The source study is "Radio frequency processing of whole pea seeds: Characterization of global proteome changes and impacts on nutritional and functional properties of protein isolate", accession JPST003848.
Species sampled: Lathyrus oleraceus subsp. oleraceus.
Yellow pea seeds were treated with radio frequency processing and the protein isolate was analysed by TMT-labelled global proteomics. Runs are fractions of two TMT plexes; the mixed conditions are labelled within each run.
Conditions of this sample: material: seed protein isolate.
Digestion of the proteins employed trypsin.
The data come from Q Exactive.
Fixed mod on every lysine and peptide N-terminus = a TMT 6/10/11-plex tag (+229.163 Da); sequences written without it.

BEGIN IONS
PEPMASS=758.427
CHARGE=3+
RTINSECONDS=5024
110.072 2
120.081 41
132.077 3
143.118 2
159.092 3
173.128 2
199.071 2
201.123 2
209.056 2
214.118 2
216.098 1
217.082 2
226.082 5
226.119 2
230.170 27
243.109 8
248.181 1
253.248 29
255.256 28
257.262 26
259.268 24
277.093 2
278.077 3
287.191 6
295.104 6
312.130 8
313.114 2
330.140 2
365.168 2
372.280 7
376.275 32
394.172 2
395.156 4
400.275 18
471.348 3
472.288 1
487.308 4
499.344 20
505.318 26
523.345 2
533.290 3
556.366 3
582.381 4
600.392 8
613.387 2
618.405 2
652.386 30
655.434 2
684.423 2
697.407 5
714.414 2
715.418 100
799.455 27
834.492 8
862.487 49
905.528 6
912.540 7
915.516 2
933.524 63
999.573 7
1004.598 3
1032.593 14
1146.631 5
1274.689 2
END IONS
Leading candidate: GIVTDFAVNQSLFFEK
Posterior probability: 0.99
Formula: C101[13C]8H167N21[15N]2O29
Explained intensity: 77%
Cleavages seen: 15 of 15
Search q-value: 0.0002
Source protein: Peroxidase (KIW84_065152, A0A9D4WDI6)
Residues whose order the peaks leave open: none
What each peak is:
* 120.081 = Imm-F
* 173.128 = int(VT-CO)
* 199.071 = int(TD-H2O)
* 201.123 = int(VT)
* 214.118 = int(VN)
* 216.098 = int(QS)
* 217.082 = int(TD)
* 230.170 = intact tag
* 243.109 = int(NQ)
* 287.191 = b1
* 312.130 = int(NQS-H2O)
* 330.140 = int(NQS)
* 372.280 = a2
* 376.275 = y1
* 400.275 = b2
* 471.348 = a3
* 487.308 = y2-H2O
* 499.344 = b3
* 505.318 = y2
* 582.381 = b4-H2O
* 600.392 = b4
* 652.386 = y3
* 697.407 = b5-H2O
* 715.418 = b5
* 799.455 = y4
* 834.492 = a6
* 862.487 = b6
* 905.528 = a7
* 912.540 = y5
* 915.516 = b7-H2O
* 933.524 = b7
* 999.573 = y6
* 1004.598 = a8
* 1032.593 = b8
* 1146.631 = b9
* 1274.689 = b10